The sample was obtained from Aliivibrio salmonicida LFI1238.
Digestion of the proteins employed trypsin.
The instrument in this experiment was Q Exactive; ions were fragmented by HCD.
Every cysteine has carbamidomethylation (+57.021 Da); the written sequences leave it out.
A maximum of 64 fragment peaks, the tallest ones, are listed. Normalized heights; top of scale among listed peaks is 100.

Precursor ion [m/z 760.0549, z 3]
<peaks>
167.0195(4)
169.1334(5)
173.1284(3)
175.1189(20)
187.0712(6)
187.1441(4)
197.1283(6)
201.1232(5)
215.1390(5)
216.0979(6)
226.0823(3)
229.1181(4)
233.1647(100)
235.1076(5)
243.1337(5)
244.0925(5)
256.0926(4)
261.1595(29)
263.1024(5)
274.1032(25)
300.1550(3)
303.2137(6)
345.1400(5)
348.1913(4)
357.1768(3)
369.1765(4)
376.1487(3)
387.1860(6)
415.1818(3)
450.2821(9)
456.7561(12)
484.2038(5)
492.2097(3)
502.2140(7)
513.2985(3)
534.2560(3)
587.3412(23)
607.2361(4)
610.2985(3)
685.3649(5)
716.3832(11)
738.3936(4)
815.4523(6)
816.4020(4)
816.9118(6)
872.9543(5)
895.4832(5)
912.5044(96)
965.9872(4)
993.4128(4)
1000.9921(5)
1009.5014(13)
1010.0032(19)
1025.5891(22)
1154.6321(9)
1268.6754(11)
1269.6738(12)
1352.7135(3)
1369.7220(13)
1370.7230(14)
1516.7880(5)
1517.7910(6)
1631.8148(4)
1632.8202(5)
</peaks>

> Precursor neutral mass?
In daltons, 2277.143, from (m/z − 1.00728) × 3.

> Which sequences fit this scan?
FLSGELDFTNELPVEHFKR, high

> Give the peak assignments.
169.1334 internal PV-CO, 173.1284 internal LS-CO, 175.1189 y1, 187.0712 internal GE, 197.1283 internal PV, 201.1232 internal LS, 215.1390 internal EL-CO, 216.0979 internal TN, 226.0823 internal NE-H2O, 229.1181 internal LD, 233.1647 a2, 235.1076 internal DF-CO, 243.1337 internal EL, 244.0925 internal NE, 256.0926 internal SGE-H2O, 261.1595 b2, 263.1024 internal DF, 274.1032 internal SGE, 300.1550 internal GEL, 303.2137 y2, 345.1400 internal TNE, 348.1913 b3, 357.1768 internal NEL, 387.1860 internal LSGE, 415.1818 internal GELD, 450.2821 y3, 456.7561 y7^2, 492.2097 internal FTNE, 513.2985 y8^2, 534.2560 b5, 587.3412 y4, 610.2985 internal PVEHF, 685.3649 y11^2, 716.3832 y5, 738.3936 internal PVEHFK, 815.4523 y6, 872.9543 y14^2, 895.4832 y7-NH3, 912.5044 y7, 965.9872 y16^2, 1000.9921 y17-NH3^2, 1009.5014 y17^2, 1010.0032 y17^2 M+1, 1025.5891 y8, 1154.6321 y9, 1268.6754 y10, 1269.6738 y10 M+1, 1369.7220 y11, 1370.7230 y11 M+1, 1516.7880 y12, 1517.7910 y12 M+1, 1631.8148 y13, 1632.8202 y13 M+1